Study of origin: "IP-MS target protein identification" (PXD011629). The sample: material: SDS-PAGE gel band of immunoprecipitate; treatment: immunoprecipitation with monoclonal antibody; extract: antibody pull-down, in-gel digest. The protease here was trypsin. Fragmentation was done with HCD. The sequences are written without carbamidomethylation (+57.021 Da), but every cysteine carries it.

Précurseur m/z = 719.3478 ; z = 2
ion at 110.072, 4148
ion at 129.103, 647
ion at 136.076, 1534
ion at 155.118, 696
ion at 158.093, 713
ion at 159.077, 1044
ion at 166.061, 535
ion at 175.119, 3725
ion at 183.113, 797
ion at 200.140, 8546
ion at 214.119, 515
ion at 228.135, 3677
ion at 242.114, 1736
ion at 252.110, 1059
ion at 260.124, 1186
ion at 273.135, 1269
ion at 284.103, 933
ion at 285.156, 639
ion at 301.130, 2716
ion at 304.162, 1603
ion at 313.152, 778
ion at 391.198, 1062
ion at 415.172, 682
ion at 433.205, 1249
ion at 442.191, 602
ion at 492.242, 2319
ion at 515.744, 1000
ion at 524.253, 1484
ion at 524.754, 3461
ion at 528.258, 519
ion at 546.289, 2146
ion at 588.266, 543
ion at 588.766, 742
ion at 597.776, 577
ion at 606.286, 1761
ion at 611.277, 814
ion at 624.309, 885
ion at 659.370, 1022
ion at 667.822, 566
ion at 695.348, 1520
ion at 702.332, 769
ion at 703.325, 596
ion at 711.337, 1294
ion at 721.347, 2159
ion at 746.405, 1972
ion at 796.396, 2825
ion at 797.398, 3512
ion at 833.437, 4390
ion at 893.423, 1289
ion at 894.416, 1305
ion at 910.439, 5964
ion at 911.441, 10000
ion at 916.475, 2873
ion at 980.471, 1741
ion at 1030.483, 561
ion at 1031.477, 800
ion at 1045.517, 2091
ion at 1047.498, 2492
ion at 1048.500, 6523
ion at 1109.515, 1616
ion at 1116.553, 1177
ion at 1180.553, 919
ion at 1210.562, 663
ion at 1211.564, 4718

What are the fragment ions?
175.119 (y1 +R) | 624.309 (y5) | 695.348 (y6 +A) | 796.396 (y7 +T) | 910.439 (y8 +N) | 1047.498 (y9 +H) | 524.253 (y9^2) | 1210.562 (y10 +Y) | 228.135 (b2 +NI) | 391.198 (b3 +Y) | 528.258 (b4 +H) | 158.093 (y1-17) | 515.744 (y9-17^2) | 200.140 (a2) | 242.114 (internal TAS-18) | 260.124 (internal TAS) | 415.172 (internal YHN) | 110.072 (imm(H)) | 136.076 (imm(Y))

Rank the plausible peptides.
1. NIYHNTASNTFR | 0.99